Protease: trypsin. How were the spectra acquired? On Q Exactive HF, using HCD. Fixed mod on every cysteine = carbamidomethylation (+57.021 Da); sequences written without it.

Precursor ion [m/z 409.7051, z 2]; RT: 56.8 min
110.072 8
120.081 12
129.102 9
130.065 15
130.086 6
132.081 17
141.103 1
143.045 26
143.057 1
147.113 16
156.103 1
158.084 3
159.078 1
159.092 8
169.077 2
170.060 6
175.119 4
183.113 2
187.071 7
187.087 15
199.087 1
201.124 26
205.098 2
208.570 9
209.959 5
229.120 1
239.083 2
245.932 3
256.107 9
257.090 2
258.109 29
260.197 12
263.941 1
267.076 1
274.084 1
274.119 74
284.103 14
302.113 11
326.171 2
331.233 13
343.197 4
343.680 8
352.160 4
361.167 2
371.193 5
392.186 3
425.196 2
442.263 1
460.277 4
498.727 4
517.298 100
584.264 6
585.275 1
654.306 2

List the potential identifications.
DWGEALK
How sure: 0.99

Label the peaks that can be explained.
517.298 [y5], 274.119 [a2], 258.109 [int(GEA)], 147.113 [y1], 284.103 [b2-18], 331.233 [y3], 260.197 [y2], 302.113 [b2], 129.102 [y1-18], 343.680 [y6-17^2], 159.092 [imm W], 187.071 [int(GE)], 130.086 [y1-17], 371.193 [int(GEAL)], 460.277 [y4], 159.078 [int(GE-28)], 442.263 [y4-18]

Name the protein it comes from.
(thale cress) hypothetical protein (AT9943_LOCUS23186, A0A7G2FN03), residues 240 to 246; number of other genes with the same peptide: 3.

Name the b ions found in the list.
b2.

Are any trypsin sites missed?
Zero.

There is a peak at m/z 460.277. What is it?
Ion: y4. m/z: 460.277. Corresponds to the last 4 residues (EALK), charge 1+.